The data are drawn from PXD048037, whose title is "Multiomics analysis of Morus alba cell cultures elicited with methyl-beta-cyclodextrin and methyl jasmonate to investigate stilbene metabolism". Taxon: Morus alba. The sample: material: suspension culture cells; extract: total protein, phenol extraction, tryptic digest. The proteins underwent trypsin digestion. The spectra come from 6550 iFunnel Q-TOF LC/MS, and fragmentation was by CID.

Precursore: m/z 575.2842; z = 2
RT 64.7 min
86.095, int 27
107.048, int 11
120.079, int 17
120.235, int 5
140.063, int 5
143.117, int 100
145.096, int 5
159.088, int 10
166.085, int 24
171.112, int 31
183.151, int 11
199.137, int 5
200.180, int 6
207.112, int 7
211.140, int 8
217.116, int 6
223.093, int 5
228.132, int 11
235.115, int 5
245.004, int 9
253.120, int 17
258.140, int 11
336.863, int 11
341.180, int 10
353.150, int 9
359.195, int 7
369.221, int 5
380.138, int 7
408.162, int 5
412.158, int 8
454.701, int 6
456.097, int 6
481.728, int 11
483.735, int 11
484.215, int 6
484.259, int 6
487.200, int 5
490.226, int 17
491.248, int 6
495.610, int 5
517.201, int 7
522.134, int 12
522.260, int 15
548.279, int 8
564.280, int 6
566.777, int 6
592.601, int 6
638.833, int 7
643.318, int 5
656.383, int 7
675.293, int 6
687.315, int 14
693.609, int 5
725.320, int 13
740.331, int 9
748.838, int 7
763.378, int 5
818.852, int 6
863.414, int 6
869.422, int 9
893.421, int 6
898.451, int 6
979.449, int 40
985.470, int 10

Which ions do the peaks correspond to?
86.095 = immonium L/I; 120.079 = immonium F; 143.117 = a2; 166.085 = y1; 171.112 = b2; 253.120 = y2; 258.140 = b3; 483.735 = b9-H2O²⁺; 490.226 = y8²⁺; 517.201 = int(SEYH); 566.777 = precursor-NH3²⁺; 687.315 = b6; 763.378 = y6; 979.449 = y8

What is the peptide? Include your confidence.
{"GLSEYHPISF": "very high, 98%"}

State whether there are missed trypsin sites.
None.